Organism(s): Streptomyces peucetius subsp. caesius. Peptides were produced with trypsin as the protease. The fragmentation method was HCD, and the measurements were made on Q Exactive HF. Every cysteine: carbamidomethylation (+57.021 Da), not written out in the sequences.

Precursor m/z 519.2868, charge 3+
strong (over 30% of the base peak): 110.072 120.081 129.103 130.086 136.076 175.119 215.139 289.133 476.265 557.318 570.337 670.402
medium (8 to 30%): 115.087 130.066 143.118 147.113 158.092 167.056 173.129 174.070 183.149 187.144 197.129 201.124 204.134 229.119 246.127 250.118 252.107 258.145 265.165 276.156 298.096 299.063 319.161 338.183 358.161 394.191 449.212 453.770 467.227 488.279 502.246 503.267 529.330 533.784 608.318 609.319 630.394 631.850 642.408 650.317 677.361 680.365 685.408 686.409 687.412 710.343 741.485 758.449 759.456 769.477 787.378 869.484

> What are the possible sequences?
FRGPVIVHCLTEK (confidence 99%)

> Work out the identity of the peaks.
147.113 is y1; 276.156 is y2; 650.317 is y5; 787.378 is y6; 394.191 is y6²⁺; 557.318 is b5; 670.402 is b6; 769.477 is b7; 453.770 is b8²⁺; 533.784 is b9²⁺; 129.103 is y1-H2O; 130.086 is y1-NH3; 258.145 is y2-H2O; 130.066 is y2-NH3²⁺; 631.850 is b11-H2O²⁺; 642.408 is a6; 110.072 is imm H; 120.081 is imm F

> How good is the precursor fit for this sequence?
Calculated m/z: 519.2853; error: +2.9 ppm.

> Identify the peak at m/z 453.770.
m/z: 453.770 | Ion: b8²⁺ | Description: the first 8 residues (FRGPVIVH), charge 2+

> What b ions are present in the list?
b5, b6, b7, b8 and b9.

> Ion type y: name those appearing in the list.
y1, y2, y5 and y6.